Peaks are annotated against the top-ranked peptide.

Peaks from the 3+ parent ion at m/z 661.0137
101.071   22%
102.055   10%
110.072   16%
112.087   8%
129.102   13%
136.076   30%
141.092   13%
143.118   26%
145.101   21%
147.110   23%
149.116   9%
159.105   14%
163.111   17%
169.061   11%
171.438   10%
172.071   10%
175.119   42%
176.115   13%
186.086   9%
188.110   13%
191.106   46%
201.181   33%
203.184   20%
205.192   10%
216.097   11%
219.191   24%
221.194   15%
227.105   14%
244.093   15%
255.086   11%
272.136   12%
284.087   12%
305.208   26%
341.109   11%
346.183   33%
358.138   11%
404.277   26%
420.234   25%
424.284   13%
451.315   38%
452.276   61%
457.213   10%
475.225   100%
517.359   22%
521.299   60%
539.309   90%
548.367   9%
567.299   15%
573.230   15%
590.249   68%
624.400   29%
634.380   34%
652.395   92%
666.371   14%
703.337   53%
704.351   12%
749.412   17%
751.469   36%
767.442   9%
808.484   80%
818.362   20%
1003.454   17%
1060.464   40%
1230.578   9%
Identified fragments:
175.119 → y(1)
346.183 → y(3)
475.225 → y(4)
590.249 → y(5)
703.337 → y(6)
818.362 → y(7)
1003.454 → y(9)
1060.464 → y(10)
1230.578 → y(12)
452.276 → b(1)
539.309 → b(2)
652.395 → b(3)
751.469 → b(4)
808.484 → b(5)
272.136 → y(2)-NH3
457.213 → y(4)-H2O
573.230 → y(5)-NH3
521.299 → b(2)-H2O
634.380 → b(3)-H2O
424.284 → a(1)
624.400 → a(3)
172.071 → int. GN
186.086 → int. GQ
216.097 → int. QD-CO
244.093 → int. QD
358.138 → int. GGQD
101.071 → Imm-Q
102.055 → Imm-E
112.087 → Imm-R-NH3
ID: (+304.21)-FSLVGIGGQDLN(+0.98)EGNR 99%
Modifications: an iTRAQ 8-plex tag on the N-terminus and deamidation on N12
Chemical formula: C78[13C]7H137N24[15N]O29
Precursor error: -1.3 ppm
Explained intensity: 61%
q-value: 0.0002
Observed mass: 1980.019 Da

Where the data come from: The sample derives from Capra hircus. The sample: strain: Anhui white goat; material: ovary; itraq mix: prepubertal and pubertal ovaries. Proteolysis was carried out with trypsin. MS instrument: Q Exactive HF.